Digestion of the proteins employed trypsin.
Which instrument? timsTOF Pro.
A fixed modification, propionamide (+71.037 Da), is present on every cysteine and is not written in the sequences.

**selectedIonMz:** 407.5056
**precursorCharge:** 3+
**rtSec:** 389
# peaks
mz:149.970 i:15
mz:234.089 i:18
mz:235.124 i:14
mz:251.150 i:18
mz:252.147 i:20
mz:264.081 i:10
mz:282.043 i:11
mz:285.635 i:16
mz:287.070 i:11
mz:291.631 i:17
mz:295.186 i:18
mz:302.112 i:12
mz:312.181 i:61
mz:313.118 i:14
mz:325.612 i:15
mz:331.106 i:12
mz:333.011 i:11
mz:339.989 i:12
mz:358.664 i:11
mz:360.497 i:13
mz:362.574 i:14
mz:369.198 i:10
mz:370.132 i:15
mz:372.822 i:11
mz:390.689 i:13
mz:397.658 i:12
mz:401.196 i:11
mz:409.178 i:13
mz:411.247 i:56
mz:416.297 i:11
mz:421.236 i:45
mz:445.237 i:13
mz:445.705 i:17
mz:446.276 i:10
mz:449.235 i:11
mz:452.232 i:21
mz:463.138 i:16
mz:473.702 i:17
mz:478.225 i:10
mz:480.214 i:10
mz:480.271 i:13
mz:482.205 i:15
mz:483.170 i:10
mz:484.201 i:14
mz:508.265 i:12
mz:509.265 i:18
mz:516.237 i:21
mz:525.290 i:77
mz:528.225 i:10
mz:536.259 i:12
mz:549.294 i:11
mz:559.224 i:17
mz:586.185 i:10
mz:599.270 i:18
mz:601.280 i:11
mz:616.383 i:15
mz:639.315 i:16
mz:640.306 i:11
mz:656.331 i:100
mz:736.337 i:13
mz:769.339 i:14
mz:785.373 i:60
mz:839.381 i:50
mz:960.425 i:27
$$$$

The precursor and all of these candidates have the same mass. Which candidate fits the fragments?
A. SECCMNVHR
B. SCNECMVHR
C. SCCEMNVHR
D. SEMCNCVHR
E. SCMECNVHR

Option: C; peptide: SCCEMNVHR.

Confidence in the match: firm, 99%
Ion assignments: 234.089 a2, 312.181 y2, 411.247 y3, 480.214 y7^2, 508.265 y4-17, 525.290 y4, 656.331 y5, 785.373 y6